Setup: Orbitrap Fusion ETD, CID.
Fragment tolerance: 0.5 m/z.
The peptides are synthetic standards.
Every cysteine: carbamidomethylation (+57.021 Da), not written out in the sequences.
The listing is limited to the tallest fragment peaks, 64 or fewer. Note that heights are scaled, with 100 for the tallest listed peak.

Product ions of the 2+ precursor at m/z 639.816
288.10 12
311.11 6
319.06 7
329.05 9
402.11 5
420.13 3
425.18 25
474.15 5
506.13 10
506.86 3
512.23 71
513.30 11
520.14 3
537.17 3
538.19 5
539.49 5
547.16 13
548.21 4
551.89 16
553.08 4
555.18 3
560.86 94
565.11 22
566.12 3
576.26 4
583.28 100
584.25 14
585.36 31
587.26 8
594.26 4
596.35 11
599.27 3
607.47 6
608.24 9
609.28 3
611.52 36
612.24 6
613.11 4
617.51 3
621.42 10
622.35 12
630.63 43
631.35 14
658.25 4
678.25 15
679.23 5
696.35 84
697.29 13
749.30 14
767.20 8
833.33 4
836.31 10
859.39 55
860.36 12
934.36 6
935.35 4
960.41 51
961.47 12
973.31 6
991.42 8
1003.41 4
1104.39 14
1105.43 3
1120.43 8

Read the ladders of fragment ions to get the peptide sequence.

The 2+ precursor ion, m/z 639.816, has neutral mass 1277.617 Da.

y ions: C-terminus first, starting mass water plus a proton (19.018):
y2 288.10: +269.08 = a gap that may be L/I + R (this step gives no order)
y3 425.18: +137.08 = H
y4 512.23: +87.05 = S
y5 583.28: +71.05 = A
y6 696.35: +113.07 = L/I
y7 859.39: +163.04 = Y
y8 960.41: +101.02 = T
y9 1120.43: +160.02 = C(+57.02)
Delta mass, final y ion to intact peptide (MH+): 158.19 = a gap that may be A + S, or G + T (this step gives no order)

Reading from the N-terminal end, the b series starts at a proton (1.007):
b? 319.06: +318.05 = a gap, left open
b? 420.13: +101.07 = T
b? 767.20: +347.07 = a gap, left open
b? 991.42: +224.22 = a gap that may be H + S (this step gives no order)
b? 1104.39: +112.97 = L/I
Going from the last b ion to the whole peptide (MH+ minus water): 156.22 = R

Result: [158.19]CTYLASHLR, incomplete where a mass is shown. L = Leu or Ile.

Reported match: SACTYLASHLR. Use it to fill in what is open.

SA accounts for the 158.19 gap (calc. 158.069).
Calculated mass 1277.619 Da; observed 1277.617 Da.

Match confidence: 99%
Fragment ions:
288.10: y2
319.06: b3
402.11: b4-H2O
420.13: b4
425.18: y3
512.23: y4
513.30: y4 iso1
551.89: y9-H2O 2+
555.18: a5
560.86: y9 2+
565.11: b5-H2O
566.12: b5-H2O iso1
583.28: y5
584.25: y5 iso1
596.35: y10 2+
630.63: parent-H2O 2+
678.25: b6-H2O
679.23: b6-H2O iso1
696.35: y6
697.29: y6 iso1
749.30: b7-H2O
767.20: b7
836.31: b8-H2O
859.39: y7
860.36: y7 iso1
960.41: y8
961.47: y8 iso1
973.31: b9-H2O
991.42: b9
1104.39: b10
1105.43: b10 iso1
1120.43: y9